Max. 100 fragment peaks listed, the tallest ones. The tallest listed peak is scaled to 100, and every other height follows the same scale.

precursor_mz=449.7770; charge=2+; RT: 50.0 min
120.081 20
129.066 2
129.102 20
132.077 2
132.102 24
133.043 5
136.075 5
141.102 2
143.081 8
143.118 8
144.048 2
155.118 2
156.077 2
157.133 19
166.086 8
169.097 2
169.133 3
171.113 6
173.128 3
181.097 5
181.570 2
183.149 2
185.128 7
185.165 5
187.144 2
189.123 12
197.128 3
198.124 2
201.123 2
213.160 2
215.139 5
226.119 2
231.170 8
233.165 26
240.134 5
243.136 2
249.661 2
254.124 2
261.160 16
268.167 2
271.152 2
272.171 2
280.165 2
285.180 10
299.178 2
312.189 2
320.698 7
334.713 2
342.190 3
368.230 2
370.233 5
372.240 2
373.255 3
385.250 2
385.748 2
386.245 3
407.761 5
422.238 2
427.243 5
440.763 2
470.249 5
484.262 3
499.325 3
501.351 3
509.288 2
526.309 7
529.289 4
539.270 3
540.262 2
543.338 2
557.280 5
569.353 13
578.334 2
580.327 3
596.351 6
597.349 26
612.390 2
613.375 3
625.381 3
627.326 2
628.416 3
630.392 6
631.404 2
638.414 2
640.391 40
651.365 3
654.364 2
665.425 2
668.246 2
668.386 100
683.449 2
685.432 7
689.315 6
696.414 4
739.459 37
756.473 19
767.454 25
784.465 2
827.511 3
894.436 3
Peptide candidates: {"AAQRGLAVL": 0.75, "AAAGGRLAVL": 0.25}
The fragments do not clearly separate these candidates.
Neutral mass: 897.539 Da
Fragment annotation (first sequence): [(132.102, "y1"), (143.081, "b2"), (213.160, "y2-H2O"), (231.170, "y2"), (299.178, "b6 2+"), (342.190, "int. QRG"), (427.243, "b4"), (484.262, "b5"), (569.353, "a6"), (580.327, "b6-NH3"), (597.349, "b6"), (628.416, "y6"), (640.391, "a7"), (651.365, "b7-NH3"), (668.386, "b7"), (739.459, "a8"), (756.473, "y7"), (767.454, "b8"), (827.511, "y8")]

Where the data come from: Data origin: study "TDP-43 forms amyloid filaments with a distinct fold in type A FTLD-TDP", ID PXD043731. Taxonomy: Homo sapiens. The enzyme used for digestion was chymotrypsin. Instrument: Orbitrap Eclipse, HCD.